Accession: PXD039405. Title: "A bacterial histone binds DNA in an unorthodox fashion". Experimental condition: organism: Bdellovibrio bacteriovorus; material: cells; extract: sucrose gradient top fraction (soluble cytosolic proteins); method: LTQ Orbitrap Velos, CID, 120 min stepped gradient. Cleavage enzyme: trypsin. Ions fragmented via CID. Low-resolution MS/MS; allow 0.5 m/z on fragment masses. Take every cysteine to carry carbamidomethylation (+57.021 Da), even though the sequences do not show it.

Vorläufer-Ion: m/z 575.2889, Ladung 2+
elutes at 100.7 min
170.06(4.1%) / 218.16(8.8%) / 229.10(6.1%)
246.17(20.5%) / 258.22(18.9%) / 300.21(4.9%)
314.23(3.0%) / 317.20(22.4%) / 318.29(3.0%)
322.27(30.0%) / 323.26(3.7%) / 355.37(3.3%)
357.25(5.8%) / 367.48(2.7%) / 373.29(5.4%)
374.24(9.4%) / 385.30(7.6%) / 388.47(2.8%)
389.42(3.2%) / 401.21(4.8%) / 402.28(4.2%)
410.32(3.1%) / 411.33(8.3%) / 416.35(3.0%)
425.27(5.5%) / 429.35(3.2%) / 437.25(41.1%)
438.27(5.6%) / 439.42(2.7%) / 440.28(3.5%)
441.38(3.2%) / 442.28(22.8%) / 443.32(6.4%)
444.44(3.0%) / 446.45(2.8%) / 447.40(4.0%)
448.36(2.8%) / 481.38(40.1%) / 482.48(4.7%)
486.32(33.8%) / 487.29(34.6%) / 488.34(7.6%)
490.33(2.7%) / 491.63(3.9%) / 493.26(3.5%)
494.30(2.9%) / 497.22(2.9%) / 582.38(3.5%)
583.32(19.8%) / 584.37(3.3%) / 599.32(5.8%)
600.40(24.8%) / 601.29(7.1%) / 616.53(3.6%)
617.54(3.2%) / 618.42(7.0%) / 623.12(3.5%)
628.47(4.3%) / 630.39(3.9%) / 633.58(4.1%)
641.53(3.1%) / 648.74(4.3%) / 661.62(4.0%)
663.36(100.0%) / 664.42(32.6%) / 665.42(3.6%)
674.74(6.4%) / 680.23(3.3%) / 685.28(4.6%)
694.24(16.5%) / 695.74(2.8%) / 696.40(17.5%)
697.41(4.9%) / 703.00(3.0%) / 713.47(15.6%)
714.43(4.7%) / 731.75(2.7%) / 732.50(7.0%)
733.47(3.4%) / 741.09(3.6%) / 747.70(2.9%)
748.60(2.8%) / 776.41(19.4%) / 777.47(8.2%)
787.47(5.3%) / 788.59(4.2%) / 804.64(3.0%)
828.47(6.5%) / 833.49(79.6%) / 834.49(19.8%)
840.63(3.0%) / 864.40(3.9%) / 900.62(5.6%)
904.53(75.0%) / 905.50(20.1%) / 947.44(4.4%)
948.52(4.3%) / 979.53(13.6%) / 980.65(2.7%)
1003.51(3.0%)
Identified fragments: 322.27 y2 +M[Oxidation]R; 437.25 y3 +D; 663.36 y5 +LI; 776.41 y6 +L; 833.49 y7 +G; 904.53 y8 +A; 246.17 b2 +NM; 317.20 b3 +A; 374.24 b4 +G; 487.29 b5 +L; 600.40 b6 +L; 713.47 b7 +I; 828.47 b8 +D; 229.10 b2-17; 300.21 b3-17; 357.25 b4-17; 582.38 b6-18; 583.32 b6-17; 696.40 b7-17; 218.16 a2; 438.27 y3 isotope; 488.34 b5 isotope; 584.37 b6-17 isotope; 601.29 b6 isotope; 664.42 y5 isotope; 697.41 b7-17 isotope; 714.43 b7 isotope; 777.47 y6 isotope; 834.49 y7 isotope; 905.50 y8 isotope
Candidate sequences:
* NMAGLLIDM[Oxidation]R - 0.99
Molecular formula: C47H84N14O15S2
Calculated mass: 1148.5682 Da
Precursor error: -4.3 ppm
Bond coverage: 7 of 9
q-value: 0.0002
Organism: Bdellovibrio bacteriovorus
Neutral mass: 1148.563 Da
Residues the ladder does not order: N1-M2, M9-R10